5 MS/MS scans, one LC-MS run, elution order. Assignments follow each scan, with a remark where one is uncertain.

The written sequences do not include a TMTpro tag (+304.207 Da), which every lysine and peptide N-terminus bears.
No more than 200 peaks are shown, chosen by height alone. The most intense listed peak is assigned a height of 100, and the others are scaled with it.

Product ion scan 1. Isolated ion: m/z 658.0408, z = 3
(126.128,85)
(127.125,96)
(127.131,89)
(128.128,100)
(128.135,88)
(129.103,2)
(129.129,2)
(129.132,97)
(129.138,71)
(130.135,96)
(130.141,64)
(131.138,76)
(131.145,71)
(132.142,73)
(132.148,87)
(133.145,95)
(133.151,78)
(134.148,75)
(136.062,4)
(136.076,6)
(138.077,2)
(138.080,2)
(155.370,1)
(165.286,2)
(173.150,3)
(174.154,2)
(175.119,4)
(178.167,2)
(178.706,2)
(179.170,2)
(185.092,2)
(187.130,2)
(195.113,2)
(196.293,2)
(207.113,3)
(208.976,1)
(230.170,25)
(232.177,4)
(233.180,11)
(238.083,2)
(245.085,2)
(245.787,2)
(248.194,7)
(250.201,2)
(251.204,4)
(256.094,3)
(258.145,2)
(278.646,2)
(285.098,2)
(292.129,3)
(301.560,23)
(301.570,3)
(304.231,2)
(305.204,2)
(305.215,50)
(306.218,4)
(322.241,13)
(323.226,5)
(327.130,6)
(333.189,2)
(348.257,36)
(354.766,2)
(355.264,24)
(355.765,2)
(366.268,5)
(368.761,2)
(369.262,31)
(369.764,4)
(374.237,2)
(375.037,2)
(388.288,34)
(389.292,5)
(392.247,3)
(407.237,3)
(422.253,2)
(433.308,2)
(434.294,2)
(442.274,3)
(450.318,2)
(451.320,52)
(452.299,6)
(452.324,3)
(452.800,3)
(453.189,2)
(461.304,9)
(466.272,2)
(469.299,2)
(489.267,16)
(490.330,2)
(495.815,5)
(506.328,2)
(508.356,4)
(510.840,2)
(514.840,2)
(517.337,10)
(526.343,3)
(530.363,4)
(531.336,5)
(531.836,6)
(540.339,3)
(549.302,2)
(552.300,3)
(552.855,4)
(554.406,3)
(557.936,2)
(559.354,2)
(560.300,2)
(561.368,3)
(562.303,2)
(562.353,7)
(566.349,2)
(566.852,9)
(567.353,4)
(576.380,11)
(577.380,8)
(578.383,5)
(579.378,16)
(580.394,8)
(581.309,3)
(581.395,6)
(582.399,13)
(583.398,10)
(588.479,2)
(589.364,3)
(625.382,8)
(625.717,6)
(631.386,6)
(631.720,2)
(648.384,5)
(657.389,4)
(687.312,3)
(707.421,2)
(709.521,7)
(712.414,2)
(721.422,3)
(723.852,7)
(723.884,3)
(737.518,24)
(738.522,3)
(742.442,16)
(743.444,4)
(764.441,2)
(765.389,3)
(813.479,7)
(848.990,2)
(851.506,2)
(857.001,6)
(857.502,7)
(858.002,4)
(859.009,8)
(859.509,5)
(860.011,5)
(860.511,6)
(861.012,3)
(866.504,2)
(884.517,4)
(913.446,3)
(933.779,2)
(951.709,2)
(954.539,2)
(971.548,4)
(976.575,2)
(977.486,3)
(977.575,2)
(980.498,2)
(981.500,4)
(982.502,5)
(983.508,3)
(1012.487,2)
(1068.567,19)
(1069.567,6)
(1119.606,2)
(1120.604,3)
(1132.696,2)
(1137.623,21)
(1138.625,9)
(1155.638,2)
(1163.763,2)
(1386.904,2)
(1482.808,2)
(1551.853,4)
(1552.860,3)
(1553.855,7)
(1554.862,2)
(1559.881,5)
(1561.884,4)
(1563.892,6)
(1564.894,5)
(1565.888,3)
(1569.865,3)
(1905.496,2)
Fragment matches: reporter = 126.128, reporter = 127.125, reporter = 127.131, reporter = 128.128, reporter = 128.135, reporter = 129.129, reporter = 129.132, reporter = 129.138, reporter = 130.135, reporter = 130.141, reporter = 131.138, reporter = 131.145, reporter = 132.142, reporter = 132.148, reporter = 133.145, reporter = 133.151, reporter = 134.148, immonium Y = 136.076, whole tag = 305.215, whole tag iso1 = 306.218, b1 2+ = 369.262, b1 2+ iso1 = 369.764, y1-H2O = 433.308, y1-NH3 = 434.294, y1 = 451.320, b3-H3PO4 2+ = 452.299, y1 iso1 = 452.324, b3-H3PO4 2+ iso1 = 452.800, b4-H3PO4 2+ = 495.815, b5-H3PO4 2+ = 531.336, y2-H2O = 561.368, y2-NH3 = 562.353, b6-H3PO4 2+ = 566.852, b6-H3PO4 2+ iso1 = 567.353, y2 = 579.378, prec-H3PO4 3+ = 625.382, prec-H3PO4 3+ iso1 = 625.717, b7-H3PO4 2+ = 648.384, a1 = 709.521, b8-H3PO4 2+ = 712.414, b1 = 737.518, b1 iso1 = 738.522, y3 = 742.442, y3 iso1 = 743.444, y4 = 813.479, y5 = 884.517, y6 = 971.548, b6-H3PO4 = 1132.696, y8-H3PO4 = 1137.623, y8-H3PO4 iso1 = 1138.625
First choice: KPS[+79.9663]SAAYQK (0.80) or KPSS[+79.9663]AAYQK (0.20)

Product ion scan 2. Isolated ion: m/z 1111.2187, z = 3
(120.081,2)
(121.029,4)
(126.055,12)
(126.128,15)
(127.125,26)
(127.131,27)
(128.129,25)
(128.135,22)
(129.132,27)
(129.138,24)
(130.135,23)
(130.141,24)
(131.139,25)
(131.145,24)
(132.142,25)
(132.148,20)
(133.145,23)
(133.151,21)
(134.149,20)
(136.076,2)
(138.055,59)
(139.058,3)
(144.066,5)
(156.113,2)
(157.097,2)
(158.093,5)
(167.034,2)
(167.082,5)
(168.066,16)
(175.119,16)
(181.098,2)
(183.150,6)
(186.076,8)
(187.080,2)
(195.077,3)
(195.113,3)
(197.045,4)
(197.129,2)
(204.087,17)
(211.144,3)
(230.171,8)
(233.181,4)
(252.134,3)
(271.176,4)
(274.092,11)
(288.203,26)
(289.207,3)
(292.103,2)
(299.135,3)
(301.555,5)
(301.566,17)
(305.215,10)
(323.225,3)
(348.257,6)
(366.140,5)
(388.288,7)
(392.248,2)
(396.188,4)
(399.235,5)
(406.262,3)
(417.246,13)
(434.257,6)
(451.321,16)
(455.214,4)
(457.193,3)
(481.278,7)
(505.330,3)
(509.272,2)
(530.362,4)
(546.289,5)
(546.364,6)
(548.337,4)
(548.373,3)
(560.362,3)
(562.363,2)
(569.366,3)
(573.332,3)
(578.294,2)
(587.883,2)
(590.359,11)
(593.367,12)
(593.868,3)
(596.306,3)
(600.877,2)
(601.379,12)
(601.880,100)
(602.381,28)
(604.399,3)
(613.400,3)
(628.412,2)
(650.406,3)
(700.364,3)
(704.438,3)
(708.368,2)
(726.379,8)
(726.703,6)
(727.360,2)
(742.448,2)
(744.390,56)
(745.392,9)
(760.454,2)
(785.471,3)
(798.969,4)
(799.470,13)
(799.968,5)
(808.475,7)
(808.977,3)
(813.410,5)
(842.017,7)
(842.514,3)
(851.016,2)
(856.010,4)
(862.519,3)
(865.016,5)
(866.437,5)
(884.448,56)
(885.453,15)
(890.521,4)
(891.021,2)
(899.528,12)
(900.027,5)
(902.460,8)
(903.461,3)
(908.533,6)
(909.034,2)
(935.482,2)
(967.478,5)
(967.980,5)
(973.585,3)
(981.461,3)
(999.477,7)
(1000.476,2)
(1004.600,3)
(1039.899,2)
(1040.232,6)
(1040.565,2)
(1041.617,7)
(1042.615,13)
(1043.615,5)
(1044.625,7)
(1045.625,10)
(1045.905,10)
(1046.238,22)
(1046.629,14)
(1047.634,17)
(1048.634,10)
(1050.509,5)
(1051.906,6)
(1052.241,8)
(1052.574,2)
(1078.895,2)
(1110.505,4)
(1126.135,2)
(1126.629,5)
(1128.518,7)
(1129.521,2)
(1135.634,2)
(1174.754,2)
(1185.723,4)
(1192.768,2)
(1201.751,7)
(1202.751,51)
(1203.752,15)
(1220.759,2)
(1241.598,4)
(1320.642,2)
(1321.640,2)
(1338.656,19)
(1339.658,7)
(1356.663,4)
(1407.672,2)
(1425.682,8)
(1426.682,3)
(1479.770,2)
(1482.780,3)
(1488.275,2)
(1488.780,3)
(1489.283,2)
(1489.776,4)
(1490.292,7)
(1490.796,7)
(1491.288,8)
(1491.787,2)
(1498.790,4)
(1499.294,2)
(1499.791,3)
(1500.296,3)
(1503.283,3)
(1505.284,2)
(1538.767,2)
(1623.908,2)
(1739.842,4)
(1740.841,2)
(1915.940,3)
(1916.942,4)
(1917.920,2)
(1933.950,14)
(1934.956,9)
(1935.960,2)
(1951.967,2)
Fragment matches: reporter = 126.128, reporter = 127.125, reporter = 127.131, reporter = 128.129, reporter = 128.135, reporter = 129.132, reporter = 129.138, reporter = 130.135, reporter = 130.141, reporter = 131.139, reporter = 131.145, reporter = 132.142, reporter = 132.148, reporter = 133.145, reporter = 133.151, reporter = 134.149, y1-NH3 = 158.093, y1 = 175.119, int(PI-CO) = 183.150, int(PP) = 195.113, int(PI) = 211.144, y2-NH3 = 271.176, y2 = 288.203, y2 iso1 = 289.207, int(PSN) = 299.135, whole tag = 305.215, int(PPSN) = 396.188, y3-H2O = 399.235, a1 = 406.262, y3 = 417.246, b1 = 434.257, int(PIED) = 455.214, int(PTEE) = 457.193, int(PPSNL) = 509.272, int(PK) = 530.362, y4 = 546.289, b4 2+ = 560.362, a2 = 562.363, b2-NH3 = 573.332, b2 = 590.359, int(PPSNLS) = 596.306, b5-H3PO4 2+ = 601.880, b5-H3PO4 2+ iso1 = 602.381, b6-H3PO4 2+ = 650.406, y6-H2O = 726.379, y6-NH3 = 727.360, b8-H3PO4 2+ = 742.448, y6 = 744.390, y6 iso1 = 745.392, b9-H3PO4 2+ = 799.470, b9-H3PO4 2+ iso1 = 799.968, y7-H3PO4 = 813.410, b10-H3PO4 2+ = 856.010, y8-H3PO4 = 884.448, y8-H3PO4 iso1 = 885.453, b11-H3PO4 2+ = 899.528, b11-H3PO4 2+ iso1 = 900.027, y18-H3PO4 2+ = 967.478, y18-H3PO4 2+ iso1 = 967.980, y9-H3PO4 = 999.477, y9-H3PO4 iso1 = 1000.476, b13-H3PO4 2+ = 1004.600, b15-H3PO4 2+ = 1126.629, y10-H3PO4 = 1128.518, y10-H3PO4 iso1 = 1129.521, b5-H3PO4 = 1202.751, b5-H3PO4 iso1 = 1203.752, y11-H3PO4 = 1241.598, y12-H3PO4 = 1338.656, y12-H3PO4 iso1 = 1339.658, y13-H3PO4 = 1425.682, y13-H3PO4 iso1 = 1426.682, y14-H3PO4 = 1538.767, y16-H3PO4 = 1739.842, y16-H3PO4 iso1 = 1740.841, y18-H3PO4 = 1933.950, y18-H3PO4 iso1 = 1934.956, y18-H3PO4 iso2 = 1935.960
First choice: ERPKT[+79.9663]PPSNLSPIEDAS[+79.9663]PTEELR (0.99)
Mass error: -1.6 ppm | Bond coverage: 8 of 22

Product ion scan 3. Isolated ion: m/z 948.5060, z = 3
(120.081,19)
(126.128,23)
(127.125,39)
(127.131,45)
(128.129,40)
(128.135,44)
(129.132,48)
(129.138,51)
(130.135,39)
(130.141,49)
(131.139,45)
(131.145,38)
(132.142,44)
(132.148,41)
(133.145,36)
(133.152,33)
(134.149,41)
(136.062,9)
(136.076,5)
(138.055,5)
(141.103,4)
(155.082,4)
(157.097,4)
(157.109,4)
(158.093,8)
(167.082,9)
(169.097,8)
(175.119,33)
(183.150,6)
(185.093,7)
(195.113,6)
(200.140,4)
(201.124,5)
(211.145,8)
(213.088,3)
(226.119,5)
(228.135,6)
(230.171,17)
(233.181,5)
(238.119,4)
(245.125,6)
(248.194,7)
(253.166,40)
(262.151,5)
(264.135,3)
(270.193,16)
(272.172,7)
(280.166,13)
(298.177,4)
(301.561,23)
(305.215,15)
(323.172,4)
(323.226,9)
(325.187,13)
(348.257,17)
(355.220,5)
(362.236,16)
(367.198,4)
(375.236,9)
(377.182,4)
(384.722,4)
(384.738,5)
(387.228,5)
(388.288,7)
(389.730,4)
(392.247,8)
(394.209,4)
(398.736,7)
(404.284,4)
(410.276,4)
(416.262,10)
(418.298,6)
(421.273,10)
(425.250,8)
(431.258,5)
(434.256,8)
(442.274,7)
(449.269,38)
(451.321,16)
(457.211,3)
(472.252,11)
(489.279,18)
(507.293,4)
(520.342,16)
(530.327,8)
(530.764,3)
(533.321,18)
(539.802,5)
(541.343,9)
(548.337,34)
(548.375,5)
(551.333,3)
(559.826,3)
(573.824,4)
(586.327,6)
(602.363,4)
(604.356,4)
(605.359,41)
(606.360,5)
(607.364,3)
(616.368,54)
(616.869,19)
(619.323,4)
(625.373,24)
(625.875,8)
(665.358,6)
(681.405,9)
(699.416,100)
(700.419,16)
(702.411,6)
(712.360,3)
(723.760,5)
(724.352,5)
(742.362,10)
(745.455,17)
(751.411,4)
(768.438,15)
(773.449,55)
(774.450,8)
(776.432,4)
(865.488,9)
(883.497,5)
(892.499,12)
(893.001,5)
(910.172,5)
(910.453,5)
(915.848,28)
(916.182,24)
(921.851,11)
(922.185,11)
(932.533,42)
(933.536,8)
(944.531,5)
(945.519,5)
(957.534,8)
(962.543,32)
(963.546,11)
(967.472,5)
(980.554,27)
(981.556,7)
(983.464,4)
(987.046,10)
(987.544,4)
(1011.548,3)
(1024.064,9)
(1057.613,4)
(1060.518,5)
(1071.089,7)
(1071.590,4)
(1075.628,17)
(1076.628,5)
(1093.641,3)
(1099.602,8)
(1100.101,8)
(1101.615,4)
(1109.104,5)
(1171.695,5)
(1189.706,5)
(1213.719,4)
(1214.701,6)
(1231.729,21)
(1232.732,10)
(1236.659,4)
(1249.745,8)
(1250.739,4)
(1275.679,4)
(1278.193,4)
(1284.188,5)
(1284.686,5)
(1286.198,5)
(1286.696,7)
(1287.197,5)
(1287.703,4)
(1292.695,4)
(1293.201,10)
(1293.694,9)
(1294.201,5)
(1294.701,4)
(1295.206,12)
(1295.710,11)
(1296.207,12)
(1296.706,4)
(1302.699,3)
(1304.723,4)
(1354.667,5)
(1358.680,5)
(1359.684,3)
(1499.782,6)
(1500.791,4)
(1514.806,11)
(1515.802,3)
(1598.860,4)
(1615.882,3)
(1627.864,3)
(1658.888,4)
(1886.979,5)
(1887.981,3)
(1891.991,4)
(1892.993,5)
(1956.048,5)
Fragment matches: reporter = 126.128, reporter = 127.125, reporter = 127.131, reporter = 128.129, reporter = 128.135, reporter = 129.132, reporter = 129.138, reporter = 130.135, reporter = 130.141, reporter = 131.139, reporter = 131.145, reporter = 132.142, reporter = 132.148, reporter = 133.145, reporter = 133.152, reporter = 134.149, int(PA-CO) = 141.103, int(GP) = 155.082, int(VG) = 157.097, y1-H2O = 157.109, y1-NH3 = 158.093, int(PS-H2O) = 167.082, int(PA) = 169.097, y1 = 175.119, int(PI-CO) = 183.150, int(PS) = 185.093, int(PP) = 195.113, int(IN-CO) = 200.140, int(SL) = 201.124, int(PI) = 211.145, int(GPA) = 226.119, int(IN) = 228.135, y2-NH3 = 245.125, y2 = 262.151, int(LR) = 270.193, int(PSL-H2O) = 280.166, int(PSL) = 298.177, whole tag = 305.215, int(GPAP) = 323.172, int(PIN) = 325.187, b1 = 362.236, y3 = 375.236, y7-H3PO4 2+ = 384.722, a2 = 421.273, b2-H2O = 431.258, b2 = 449.269, y4-NH3 = 472.252, y4 = 489.279, a3 = 520.342, b3-H2O = 530.327, y9 2+ = 530.764, b3 = 548.337, y10-H3PO4 2+ = 559.826, y5 = 602.363, b4 = 605.359, b4 iso1 = 606.360, b4 iso2 = 607.364, y11-H3PO4 2+ = 616.368, y11-H3PO4 2+ iso1 = 616.869, y11 2+ = 665.358, y6-H2O = 681.405, y6 = 699.416, y6 iso1 = 700.419, b5 = 702.411, a6 = 745.455, y7-H3PO4 = 768.438, b6 = 773.449, b6 iso1 = 774.450, y8-H3PO4 = 865.488, b15-H2O 2+ = 883.497, b15 2+ = 892.499, b15 2+ iso1 = 893.001, prec-H3PO4 3+ = 915.848, prec-H3PO4 3+ iso1 = 916.182, b8 = 957.534, y9-H3PO4 = 962.543, y9-H3PO4 iso1 = 963.546, b17-H2O 2+ = 980.554, y18-H3PO4 2+ = 987.046, y18-H3PO4 2+ iso1 = 987.544, b18-H3PO4 2+ = 1024.064, y9 = 1060.518, y20-H3PO4 2+ = 1071.089, y20-H3PO4 2+ iso1 = 1071.590, y21-H3PO4 2+ = 1099.602, y21-H3PO4 2+ iso1 = 1100.101, y11-H3PO4 = 1231.729, y11-H3PO4 iso1 = 1232.732, b13 = 1514.806, b13 iso1 = 1515.802, y16 = 1886.979, y16 iso1 = 1887.981
First choice: GSVGPAPSLSELDLRPPS[+79.9663]PINLSR (0.99)
Mass error: +1.7 ppm | Bond coverage: 15 of 23

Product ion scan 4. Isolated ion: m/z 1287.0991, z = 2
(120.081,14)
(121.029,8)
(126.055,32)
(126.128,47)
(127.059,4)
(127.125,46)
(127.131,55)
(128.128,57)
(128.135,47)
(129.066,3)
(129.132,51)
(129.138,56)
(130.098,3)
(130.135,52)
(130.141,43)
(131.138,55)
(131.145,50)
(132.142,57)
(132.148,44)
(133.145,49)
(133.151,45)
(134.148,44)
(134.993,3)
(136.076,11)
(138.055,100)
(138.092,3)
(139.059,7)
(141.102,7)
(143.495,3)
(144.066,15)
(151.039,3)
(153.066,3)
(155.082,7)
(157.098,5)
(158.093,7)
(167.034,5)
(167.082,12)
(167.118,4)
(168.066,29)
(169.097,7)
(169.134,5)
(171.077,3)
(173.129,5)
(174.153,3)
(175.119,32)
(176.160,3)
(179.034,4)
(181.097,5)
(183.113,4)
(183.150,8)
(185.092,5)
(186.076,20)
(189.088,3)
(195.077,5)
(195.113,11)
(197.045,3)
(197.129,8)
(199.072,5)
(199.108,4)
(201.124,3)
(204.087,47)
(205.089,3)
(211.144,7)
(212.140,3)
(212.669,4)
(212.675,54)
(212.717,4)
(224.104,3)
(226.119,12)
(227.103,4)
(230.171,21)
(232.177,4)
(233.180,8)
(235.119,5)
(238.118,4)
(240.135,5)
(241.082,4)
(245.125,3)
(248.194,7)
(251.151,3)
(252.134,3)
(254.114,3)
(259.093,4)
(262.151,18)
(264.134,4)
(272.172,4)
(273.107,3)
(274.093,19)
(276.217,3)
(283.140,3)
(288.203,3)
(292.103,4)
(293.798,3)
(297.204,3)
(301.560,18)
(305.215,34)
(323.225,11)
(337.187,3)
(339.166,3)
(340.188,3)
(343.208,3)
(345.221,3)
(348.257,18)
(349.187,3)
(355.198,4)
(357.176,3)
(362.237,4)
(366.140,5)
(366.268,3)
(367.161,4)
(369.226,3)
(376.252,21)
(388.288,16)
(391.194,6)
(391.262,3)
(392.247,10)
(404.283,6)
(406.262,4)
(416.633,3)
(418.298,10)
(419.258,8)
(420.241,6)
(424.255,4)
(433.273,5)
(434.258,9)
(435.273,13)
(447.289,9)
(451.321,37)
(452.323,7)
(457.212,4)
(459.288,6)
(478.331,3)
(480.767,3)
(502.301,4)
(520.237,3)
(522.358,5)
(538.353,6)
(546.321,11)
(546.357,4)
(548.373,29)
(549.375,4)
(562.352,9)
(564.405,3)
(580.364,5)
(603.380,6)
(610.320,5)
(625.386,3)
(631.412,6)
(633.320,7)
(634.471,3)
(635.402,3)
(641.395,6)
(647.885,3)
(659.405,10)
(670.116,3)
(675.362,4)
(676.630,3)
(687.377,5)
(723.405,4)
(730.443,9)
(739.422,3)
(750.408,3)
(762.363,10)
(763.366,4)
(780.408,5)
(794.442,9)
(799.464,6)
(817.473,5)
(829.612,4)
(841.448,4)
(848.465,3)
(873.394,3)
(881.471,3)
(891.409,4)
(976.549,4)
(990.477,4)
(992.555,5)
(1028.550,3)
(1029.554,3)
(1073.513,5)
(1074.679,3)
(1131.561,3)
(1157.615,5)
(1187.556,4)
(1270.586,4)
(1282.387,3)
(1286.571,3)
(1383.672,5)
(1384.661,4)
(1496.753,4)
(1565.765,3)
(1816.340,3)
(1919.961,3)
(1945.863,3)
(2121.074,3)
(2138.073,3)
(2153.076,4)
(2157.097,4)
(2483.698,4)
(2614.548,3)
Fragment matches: reporter = 126.128, reporter = 127.125, reporter = 127.131, reporter = 128.128, reporter = 128.135, reporter = 129.132, reporter = 129.138, reporter = 130.135, reporter = 130.141, reporter = 131.138, reporter = 131.145, reporter = 132.142, reporter = 132.148, reporter = 133.145, reporter = 133.151, reporter = 134.148, y1-NH3 = 158.093, y1 = 175.119, y2-NH3 = 245.125, y2 = 262.151, whole tag = 305.215, a1 = 348.257, b1 = 376.252, y3 = 391.194, b2-CH4SO = 459.288, y4 = 520.237, b3-CH4SO = 546.321, b3 = 610.320, y5 = 633.320, b4-CH4SO = 659.405, b4 = 723.405, b5-CH4SO = 730.443, y6 = 762.363, y6 iso1 = 763.366, b5 = 794.442, y7-H2O = 873.394, y7 = 891.409, b7-H3PO4 = 976.549, y8 = 990.477, y9-H3PO4 = 1073.513, y10-H3PO4 = 1187.556, y16-H2O = 1945.863
First choice: AM[+15.9949]SIAS[+79.9663]ILTNT[+79.9663]VEELEESR (0.65) or AM[+15.9949]SIASILT[+79.9663]NT[+79.9663]VEELEESR (0.25)

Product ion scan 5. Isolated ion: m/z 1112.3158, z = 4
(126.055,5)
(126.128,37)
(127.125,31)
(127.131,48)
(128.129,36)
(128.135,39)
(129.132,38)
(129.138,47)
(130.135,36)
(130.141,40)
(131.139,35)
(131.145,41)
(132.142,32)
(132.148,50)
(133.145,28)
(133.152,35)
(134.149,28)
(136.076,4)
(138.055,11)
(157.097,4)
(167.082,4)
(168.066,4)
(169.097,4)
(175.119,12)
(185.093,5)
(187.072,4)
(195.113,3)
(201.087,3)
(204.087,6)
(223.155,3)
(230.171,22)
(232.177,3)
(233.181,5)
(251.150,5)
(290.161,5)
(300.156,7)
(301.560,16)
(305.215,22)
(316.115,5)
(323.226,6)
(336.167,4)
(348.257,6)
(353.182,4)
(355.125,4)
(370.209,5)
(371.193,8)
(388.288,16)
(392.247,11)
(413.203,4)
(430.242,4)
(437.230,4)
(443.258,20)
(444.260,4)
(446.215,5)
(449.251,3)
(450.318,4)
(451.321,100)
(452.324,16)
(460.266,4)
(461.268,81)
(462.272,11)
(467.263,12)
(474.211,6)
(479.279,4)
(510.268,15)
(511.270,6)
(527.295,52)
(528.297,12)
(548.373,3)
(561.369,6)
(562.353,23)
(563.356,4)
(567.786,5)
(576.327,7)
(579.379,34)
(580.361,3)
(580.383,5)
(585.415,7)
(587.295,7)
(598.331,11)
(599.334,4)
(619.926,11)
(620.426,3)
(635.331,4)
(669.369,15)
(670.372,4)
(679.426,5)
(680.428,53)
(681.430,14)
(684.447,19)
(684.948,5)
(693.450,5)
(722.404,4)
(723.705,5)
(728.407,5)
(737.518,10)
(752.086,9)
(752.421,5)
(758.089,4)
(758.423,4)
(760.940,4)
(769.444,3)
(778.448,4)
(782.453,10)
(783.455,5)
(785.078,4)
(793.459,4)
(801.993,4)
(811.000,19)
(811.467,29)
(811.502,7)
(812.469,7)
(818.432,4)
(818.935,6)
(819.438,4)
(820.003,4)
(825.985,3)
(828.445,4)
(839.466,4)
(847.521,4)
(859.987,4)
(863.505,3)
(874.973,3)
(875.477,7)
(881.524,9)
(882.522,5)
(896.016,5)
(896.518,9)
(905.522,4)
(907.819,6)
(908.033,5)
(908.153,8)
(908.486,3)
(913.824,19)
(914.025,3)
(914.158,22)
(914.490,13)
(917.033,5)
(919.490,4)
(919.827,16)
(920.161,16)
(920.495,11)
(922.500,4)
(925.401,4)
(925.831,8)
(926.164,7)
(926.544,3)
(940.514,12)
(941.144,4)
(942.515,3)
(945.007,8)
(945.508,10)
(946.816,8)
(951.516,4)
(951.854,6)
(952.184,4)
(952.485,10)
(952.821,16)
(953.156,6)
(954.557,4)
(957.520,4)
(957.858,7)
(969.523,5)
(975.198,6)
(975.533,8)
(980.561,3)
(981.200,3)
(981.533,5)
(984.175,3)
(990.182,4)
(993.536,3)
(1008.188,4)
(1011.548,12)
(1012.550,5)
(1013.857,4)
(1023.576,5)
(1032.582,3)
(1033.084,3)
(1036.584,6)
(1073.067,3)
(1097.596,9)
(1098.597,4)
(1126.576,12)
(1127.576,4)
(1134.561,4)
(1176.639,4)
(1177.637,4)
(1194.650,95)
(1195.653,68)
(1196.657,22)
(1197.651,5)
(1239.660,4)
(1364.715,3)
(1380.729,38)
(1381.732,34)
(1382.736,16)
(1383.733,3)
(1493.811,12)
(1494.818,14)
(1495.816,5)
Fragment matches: reporter = 126.128, reporter = 127.125, reporter = 127.131, reporter = 128.129, reporter = 128.135, reporter = 129.132, reporter = 129.138, reporter = 130.135, reporter = 130.141, reporter = 131.139, reporter = 131.145, reporter = 132.142, reporter = 132.148, reporter = 133.145, reporter = 133.152, reporter = 134.149, y1 = 175.119, whole tag = 305.215, int(PTH) = 336.167, int(APPS) = 353.182, int(VSSP) = 371.193, b1 = 392.247, int(PSEV) = 413.203, y4 = 430.242, int(HLW) = 437.230, int(PTHL) = 449.251, b2-H3PO4 = 461.268, b2-H3PO4 iso1 = 462.272, y5-NH3 = 510.268, y5-NH3 iso1 = 511.270, y5 = 527.295, y5 iso1 = 528.297, b7 2+ = 567.786, int(PPRPQ) = 576.327, y6 = 598.331, y6 iso1 = 599.334, int(PTHLW) = 635.331, y7 = 669.369, y7 iso1 = 670.372, b12-H3PO4 2+ = 769.444, y8 = 782.453, y8 iso1 = 783.455, b12 2+ = 818.432, b12 2+ iso1 = 818.935, b12 2+ iso2 = 819.438, b13-H3PO4 2+ = 825.985, y9-H2O = 863.505, b13 2+ = 874.973, y9 = 881.524, y9 iso1 = 882.522, b15-H3PO4 2+ = 945.007, b15-H3PO4 2+ iso1 = 945.508, y10-NH3 = 993.536, b7-H3PO4 = 1036.584, y11 = 1097.596, y11 iso1 = 1098.597, b7 = 1134.561, y12-H2O = 1176.639, y12-H2O iso1 = 1177.637, y12 = 1194.650, y12 iso1 = 1195.653, y12 iso2 = 1196.657, y12 iso3 = 1197.651, y13 = 1380.729, y13 iso1 = 1381.732, y13 iso2 = 1382.736, y13 iso3 = 1383.733, y14 = 1493.811, y14 iso1 = 1494.818, y14 iso2 = 1495.816
First choice: SS[+79.9663]PPRPQPPPPLLGT[+79.9663]VSSPSSSPTHLWPSEVIAAPPSAR (0.25) or SS[+79.9663]PPRPQPPPPLLGTVSS[+79.9663]PSSSPTHLWPSEVIAAPPSAR (0.20) or SS[+79.9663]PPRPQPPPPLLGTVSSPSSS[+79.9663]PTHLWPSEVIAAPPSAR (0.15) or SS[+79.9663]PPRPQPPPPLLGTVS[+79.9663]SPSSSPTHLWPSEVIAAPPSAR (0.05)

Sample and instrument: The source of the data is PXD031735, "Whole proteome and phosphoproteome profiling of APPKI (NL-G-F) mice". The sample was obtained from Mus musculus. Conditions of this sample: material: brain. The protein sample was treated with trypsin for digestion. Fragmentation by HCD; spectra measured on Q Exactive HF.